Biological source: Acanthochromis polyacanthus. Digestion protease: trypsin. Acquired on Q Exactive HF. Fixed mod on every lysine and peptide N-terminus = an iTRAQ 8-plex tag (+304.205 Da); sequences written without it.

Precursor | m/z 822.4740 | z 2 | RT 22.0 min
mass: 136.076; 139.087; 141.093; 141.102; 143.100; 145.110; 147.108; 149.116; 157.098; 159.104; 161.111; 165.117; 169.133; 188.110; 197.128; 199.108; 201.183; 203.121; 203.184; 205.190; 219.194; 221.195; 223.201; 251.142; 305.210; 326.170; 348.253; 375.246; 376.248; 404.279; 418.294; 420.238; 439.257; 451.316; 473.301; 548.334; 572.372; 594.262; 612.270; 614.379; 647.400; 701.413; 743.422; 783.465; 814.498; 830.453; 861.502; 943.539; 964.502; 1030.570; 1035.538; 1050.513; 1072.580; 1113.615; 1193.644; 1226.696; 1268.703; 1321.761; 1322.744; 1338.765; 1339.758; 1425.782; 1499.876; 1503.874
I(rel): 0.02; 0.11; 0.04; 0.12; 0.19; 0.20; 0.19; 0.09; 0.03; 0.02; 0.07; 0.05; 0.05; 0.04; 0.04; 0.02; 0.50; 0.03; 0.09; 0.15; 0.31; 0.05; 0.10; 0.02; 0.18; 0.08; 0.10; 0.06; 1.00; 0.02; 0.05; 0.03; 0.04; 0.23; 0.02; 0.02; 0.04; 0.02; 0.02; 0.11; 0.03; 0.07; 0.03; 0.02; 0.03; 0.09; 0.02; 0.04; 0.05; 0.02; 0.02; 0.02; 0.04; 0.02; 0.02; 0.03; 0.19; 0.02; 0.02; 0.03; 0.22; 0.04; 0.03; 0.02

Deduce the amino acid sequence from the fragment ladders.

From precursor m/z 822.4740 and charge 2+, the neutral mass comes to 1642.933 Da.

y ladder as read from the C-terminus, with water plus a proton (19.018) as the base:
y1 451.316: +432.298 = K(+304.21)
y2 614.379: +163.063 = Y
y3 743.422: +129.043 = E
y4 830.453: +87.031 = S
y5 943.539: +113.086 = L/I
y6 1072.580: +129.041 = E
y8 1268.703: +196.123 = a gap that fits P + V (order open)
Last y ion to whole peptide (MH+): 375.24 = A with the terminal +304.21

b ions in order from the N-terminus, measured from a proton (1.007):
b1 376.248: +375.241 = A with the terminal +304.21
b2 473.301: +97.053 = P
b3 572.372: +99.071 = V
b4 701.413: +129.041 = E
b5 814.498: +113.085 = L/I
b7 1030.570: +216.072 = a gap that fits D + T, or E + S (order open)
b8 1193.644: +163.074 = Y
Interval from the last b ion to the full peptide (MH+ less H2O): 432.29 = K(+304.21)

matched_peptide = APVEISEYK; calculated_mass = 1642.939 Da. Note that the steps do not separate L from I.

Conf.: firm
Annotated peaks: b(1) at 376.25; y(1) at 451.32; y(8) at 1268.70; tag ion at 305.21; y(2) at 614.38; a(1) at 348.25; y(4) at 830.45; int. PVE at 326.17; b(4) at 701.41; y(5) at 943.54; int. PVEI at 439.26; y(6) at 1072.58; b(3) at 572.37; y(3) at 743.42; b(5) at 814.50; b(2) at 473.30; b(7) at 1030.57; b(8) at 1193.64; immonium Y at 136.08
Likely interfering peptide: ATAVVDGQFK, charge 2, m/z 822.48; its peaks: b(3) at 548.33; b(4) at 647.40; y(4) at 783.47; b(6) at 861.50